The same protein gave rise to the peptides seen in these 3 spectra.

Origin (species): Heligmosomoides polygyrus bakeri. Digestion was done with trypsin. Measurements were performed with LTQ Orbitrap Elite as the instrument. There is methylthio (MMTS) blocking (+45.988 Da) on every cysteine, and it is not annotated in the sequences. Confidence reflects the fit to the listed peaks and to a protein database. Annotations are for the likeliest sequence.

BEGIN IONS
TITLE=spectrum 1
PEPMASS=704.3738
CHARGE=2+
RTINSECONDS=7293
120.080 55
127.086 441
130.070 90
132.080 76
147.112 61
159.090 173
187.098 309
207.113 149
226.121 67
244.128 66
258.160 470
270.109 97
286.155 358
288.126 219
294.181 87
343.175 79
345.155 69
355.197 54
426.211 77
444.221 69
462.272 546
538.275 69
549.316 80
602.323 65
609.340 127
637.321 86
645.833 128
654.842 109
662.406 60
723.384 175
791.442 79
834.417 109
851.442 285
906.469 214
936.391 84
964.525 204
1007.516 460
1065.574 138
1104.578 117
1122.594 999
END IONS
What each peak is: 147.11 (y1), 294.18 (y2), 462.27 (y4), 609.34 (y5), 723.38 (y6), 851.44 (y7), 964.53 (y8), 1065.57 (y9), 1122.59 (y10), 654.84 (y11(2+)), 286.16 (b2), 343.18 (b3), 444.22 (b4), 834.42 (y7-NH3), 1104.58 (y10-H2O), 645.83 (y11-H2O(2+)), 426.21 (b4-H2O), 258.16 (a2), 345.16 (int(WGT)), 120.08 (Imm-F), 159.09 (Imm-W)
Proposed peptide: VWGTIQNFPAFK, 99%

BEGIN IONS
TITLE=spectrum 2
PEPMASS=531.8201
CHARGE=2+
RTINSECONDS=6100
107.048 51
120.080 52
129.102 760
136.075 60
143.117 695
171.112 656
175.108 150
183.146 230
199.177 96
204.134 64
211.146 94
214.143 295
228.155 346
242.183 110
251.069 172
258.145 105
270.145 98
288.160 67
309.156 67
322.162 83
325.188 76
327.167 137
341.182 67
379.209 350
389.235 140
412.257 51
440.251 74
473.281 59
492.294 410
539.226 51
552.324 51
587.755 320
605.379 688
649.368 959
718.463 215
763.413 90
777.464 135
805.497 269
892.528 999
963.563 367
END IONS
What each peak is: 379.21 (y3), 492.29 (y4), 605.38 (y5), 718.46 (y6), 805.50 (y7), 892.53 (y8), 963.56 (y9), 171.11 (b2), 258.15 (b3), 473.28 (y9-H2O(2+)), 327.17 (b4-H2O), 440.25 (b5-H2O), 143.12 (a2), 120.08 (Imm-F)
Proposed peptide: VASSILIGFR, 99%

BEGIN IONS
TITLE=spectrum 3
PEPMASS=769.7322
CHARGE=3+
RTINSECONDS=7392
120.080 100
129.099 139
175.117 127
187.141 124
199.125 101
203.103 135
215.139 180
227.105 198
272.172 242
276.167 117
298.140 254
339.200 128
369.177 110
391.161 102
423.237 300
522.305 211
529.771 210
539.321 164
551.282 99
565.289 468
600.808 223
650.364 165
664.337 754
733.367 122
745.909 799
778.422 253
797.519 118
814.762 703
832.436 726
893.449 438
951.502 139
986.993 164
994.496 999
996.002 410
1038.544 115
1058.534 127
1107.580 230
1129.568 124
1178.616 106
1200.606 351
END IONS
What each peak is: 175.12 (y1), 276.17 (y2), 423.24 (y3), 522.31 (y4), 650.36 (y5), 778.42 (y6), 893.45 (y7), 994.50 (y8), 1107.58 (y9), 1178.62 (y10), 733.37 (b6), 832.44 (b7), 1058.53 (b9), 529.77 (b9(2+)), 1129.57 (b10), 565.29 (b10(2+)), 1200.61 (b11), 600.81 (b11(2+)), 215.14 (int(IT)), 298.14 (int(PEA)), 369.18 (int(PEAA)), 120.08 (Imm-F)
Proposed peptide: ISFHTFVPEAAITDQQVFTR, 99%

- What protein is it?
  Peptidase_M13 domain-containing protein (HPBE_LOCUS19359, A0A3P8C7K1).

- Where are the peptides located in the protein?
  ISFHTFVPEAAITDQQVFTR (149-168), VASSILIGFR (251-260), VWGTIQNFPAFK (537-548).

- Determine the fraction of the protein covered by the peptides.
  covered=42; length=673 residues; coverage=6%